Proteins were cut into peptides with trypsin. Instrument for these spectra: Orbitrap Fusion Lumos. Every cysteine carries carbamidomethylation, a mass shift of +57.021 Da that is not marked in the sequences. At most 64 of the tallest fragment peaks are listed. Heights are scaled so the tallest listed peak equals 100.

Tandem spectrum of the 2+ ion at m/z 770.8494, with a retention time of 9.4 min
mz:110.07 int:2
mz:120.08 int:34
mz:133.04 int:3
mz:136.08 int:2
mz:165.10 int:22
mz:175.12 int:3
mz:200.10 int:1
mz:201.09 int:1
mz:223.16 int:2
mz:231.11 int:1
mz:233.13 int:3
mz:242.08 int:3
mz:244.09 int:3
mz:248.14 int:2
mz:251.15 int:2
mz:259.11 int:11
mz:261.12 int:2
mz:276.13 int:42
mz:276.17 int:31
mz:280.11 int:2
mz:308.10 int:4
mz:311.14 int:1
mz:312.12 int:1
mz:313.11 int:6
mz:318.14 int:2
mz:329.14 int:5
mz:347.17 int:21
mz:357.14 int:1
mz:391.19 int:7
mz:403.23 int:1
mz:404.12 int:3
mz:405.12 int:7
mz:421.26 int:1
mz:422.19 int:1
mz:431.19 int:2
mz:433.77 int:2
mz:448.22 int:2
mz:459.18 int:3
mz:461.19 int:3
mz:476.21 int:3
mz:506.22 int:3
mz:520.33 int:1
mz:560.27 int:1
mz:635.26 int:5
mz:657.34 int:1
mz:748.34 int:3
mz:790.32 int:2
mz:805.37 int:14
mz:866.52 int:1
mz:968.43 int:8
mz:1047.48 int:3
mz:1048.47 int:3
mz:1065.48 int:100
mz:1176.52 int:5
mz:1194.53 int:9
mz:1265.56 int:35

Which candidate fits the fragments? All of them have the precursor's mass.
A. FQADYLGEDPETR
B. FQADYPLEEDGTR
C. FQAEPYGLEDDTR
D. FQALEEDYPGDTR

C = FQAEPYGLEDDTR. b and y ion matches: 6 for A, 7 for B, 14 for C and 8 for D.

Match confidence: almost certain
Peak annotations:
y1 175.12
y2 276.17
y3 391.19
y4 506.22
y5 635.26
y6 748.34
y7 805.37
y8 968.43
y9 1065.48
y10 1194.53
y11 1265.56
b2 276.13
b3 347.17
b4 476.21
y9-H2O 1047.48
y10-H2O 1176.52
b2-NH3 259.11
b4-NH3 459.18
a2 248.14
a4 448.22
internal-QA 200.10
internal-AE 201.09
internal-PY-CO 233.13
internal-PY 261.12
internal-PYG 318.14
internal-PYGLE 560.27
Imm-F 120.08
Imm-Y 136.08